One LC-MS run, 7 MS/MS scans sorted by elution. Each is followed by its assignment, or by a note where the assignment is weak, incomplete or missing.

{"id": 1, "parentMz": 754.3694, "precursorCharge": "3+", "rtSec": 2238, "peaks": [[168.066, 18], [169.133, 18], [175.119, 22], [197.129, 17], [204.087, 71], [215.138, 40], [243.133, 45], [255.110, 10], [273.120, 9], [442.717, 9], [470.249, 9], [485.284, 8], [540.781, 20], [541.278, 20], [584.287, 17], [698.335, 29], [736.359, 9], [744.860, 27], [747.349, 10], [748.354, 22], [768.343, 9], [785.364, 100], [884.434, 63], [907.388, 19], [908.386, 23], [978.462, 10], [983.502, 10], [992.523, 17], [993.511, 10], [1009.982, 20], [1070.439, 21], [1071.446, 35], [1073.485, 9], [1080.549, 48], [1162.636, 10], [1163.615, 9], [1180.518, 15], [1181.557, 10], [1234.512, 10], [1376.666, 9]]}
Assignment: IEEDYAKTETPVVSNNSAHR at M+1 (confidence 90%)
Fragment assignments: 169.133 -> internal PV-CO | 175.119 -> y1 | 197.129 -> internal PV | 215.138 -> a2 | 243.133 -> b2 | 255.110 -> internal NSA-H2O | 273.120 -> internal NSA | 442.717 -> y8^2 | 470.249 -> y4 | 540.781 -> y10^2 | 541.278 -> y10^2 M+1 | 584.287 -> y5 | 698.335 -> y6 | 748.354 -> parent-NH3^3 | 768.343 -> y7-NH3 | 785.364 -> y7 | 884.434 -> y8 | 983.502 -> y9 | 1080.549 -> y10 | 1163.615 -> y11-H2O | 1180.518 -> b10 | 1376.666 -> b12

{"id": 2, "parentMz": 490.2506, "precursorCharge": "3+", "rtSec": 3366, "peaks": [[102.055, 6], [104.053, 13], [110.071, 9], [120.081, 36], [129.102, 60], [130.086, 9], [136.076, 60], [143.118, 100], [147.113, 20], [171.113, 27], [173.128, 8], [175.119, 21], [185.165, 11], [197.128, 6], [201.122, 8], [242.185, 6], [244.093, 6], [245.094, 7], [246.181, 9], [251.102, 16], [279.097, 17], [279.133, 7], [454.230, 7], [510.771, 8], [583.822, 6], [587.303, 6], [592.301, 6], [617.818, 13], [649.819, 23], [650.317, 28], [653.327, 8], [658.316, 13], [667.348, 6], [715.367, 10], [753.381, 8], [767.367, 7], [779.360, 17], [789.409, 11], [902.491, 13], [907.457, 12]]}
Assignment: AE[Methyl]AYLKEAGM[Oxidation]EVK (confidence 85%); alternatively other (confidence 15%)
Fragment assignments: 102.055 -> imm E | 104.053 -> imm M | 129.102 -> y1-H2O | 130.086 -> y1-NH3 | 136.076 -> imm Y | 147.113 -> y1 | 246.181 -> y2 | 454.230 -> y8^2 | 510.771 -> y9^2 | 592.301 -> y10^2 | 650.317 -> y6 | 779.360 -> y7 | 907.457 -> y8

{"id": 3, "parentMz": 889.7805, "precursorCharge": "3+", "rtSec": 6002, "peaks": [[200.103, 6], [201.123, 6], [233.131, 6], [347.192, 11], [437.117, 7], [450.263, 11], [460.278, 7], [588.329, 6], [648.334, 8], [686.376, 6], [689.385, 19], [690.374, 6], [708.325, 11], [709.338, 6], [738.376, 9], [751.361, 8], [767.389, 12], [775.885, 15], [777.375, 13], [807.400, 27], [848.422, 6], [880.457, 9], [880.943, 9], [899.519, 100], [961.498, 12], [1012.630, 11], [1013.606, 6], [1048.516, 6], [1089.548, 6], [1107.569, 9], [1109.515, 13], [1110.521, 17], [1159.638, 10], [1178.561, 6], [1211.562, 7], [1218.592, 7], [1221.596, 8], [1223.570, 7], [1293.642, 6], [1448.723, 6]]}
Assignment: GFKSDIEIAQEC[Carbamidomethyl]EM[Oxidation]LPITQIAEK at M+1 (confidence 99%)
Fragment assignments: 200.103 -> internal AQ | 347.192 -> y3 | 437.117 -> internal C[Carbamidomethyl]EM[Oxidation] | 450.263 -> y8^2 | 460.278 -> y4 | 588.329 -> y5 | 648.334 -> b6 | 689.385 -> y6 | 777.375 -> b7 | 899.519 -> y8 | 961.498 -> b9 | 1089.548 -> b10 | 1159.638 -> y10 | 1218.592 -> b11 | 1448.723 -> y12

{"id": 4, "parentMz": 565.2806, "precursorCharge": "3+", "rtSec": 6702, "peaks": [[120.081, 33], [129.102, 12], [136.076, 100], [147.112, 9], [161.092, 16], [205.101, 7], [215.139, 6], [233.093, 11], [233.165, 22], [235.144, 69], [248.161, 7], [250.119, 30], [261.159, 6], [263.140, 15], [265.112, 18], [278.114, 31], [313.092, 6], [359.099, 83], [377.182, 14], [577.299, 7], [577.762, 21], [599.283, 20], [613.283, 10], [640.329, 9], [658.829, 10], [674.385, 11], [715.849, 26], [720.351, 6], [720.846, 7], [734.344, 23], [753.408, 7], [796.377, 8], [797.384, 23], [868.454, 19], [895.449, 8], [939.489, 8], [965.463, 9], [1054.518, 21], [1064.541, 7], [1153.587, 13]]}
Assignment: FLN[Deamidated]YENVYTEGITK at M+2 (confidence 15%); alternatively FLNYENVYTEGITK at M+3 (confidence 10%); alternatively other (confidence 75%)
Fragment assignments (best match): 120.081 -> imm F | 129.102 -> y1-H2O | 136.076 -> imm Y | 147.112 -> y1 | 233.165 -> a2 | 248.161 -> y2 | 261.159 -> b2 | 377.182 -> internal NVY | 577.299 -> y10^2 | 658.829 -> y11^2 | 1153.587 -> y10

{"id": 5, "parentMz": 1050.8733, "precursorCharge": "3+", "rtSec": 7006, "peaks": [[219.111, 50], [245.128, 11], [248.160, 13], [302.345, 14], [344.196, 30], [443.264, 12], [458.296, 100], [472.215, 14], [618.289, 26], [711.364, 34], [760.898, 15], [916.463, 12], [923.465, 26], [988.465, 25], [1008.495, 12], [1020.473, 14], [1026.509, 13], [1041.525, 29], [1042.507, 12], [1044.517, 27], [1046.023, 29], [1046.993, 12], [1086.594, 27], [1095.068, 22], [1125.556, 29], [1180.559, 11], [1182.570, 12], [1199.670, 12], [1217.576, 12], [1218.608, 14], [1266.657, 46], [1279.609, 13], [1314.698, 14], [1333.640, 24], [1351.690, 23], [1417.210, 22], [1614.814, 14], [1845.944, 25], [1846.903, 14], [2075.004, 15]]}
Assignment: AFVGNEPFVVMLGDDLMDITNDKAVPLTK at M+1 (confidence 90%)
Fragment assignments: 219.111 -> b2 | 245.128 -> internal PF | 248.160 -> y2 | 344.196 -> internal PFV | 443.264 -> internal PFVV | 458.296 -> y4 | 472.215 -> b5-NH3 | 618.289 -> b6 | 923.465 -> y17^2 | 1044.517 -> parent-H2O^3 | 1095.068 -> y20^2 | 1266.657 -> y23^2 | 1845.944 -> y17

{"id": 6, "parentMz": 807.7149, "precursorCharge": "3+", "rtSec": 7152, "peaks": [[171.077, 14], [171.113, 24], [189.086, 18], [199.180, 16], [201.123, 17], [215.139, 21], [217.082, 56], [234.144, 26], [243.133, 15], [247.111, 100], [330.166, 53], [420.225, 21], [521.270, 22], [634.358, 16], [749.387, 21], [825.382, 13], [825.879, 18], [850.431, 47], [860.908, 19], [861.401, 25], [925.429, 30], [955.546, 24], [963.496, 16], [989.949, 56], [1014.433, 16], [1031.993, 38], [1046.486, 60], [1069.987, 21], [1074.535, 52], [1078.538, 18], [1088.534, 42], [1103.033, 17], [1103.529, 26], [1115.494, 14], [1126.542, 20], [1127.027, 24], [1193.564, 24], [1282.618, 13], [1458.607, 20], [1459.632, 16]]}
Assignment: unidentified

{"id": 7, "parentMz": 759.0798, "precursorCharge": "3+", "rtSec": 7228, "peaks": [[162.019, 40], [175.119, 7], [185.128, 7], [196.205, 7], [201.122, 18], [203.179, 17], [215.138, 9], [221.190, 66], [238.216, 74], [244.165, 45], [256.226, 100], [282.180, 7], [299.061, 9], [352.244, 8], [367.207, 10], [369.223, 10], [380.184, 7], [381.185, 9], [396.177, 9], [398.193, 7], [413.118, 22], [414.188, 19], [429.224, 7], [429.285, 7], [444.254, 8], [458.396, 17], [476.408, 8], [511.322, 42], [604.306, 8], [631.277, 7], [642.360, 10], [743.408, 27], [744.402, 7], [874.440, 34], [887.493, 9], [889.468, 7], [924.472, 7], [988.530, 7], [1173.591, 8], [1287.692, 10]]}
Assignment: ISAGAGFIVALTGEIMTMPGLPK at M+1 (confidence 90%)
Fragment assignments: 201.122 -> b2 | 244.165 -> y2 | 511.322 -> y5 | 604.306 -> b7 | 642.360 -> y6 | 743.408 -> y7 | 874.440 -> y8 | 887.493 -> b10 | 1173.591 -> y11 | 1287.692 -> b14

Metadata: The proteins were cleaved with trypsin.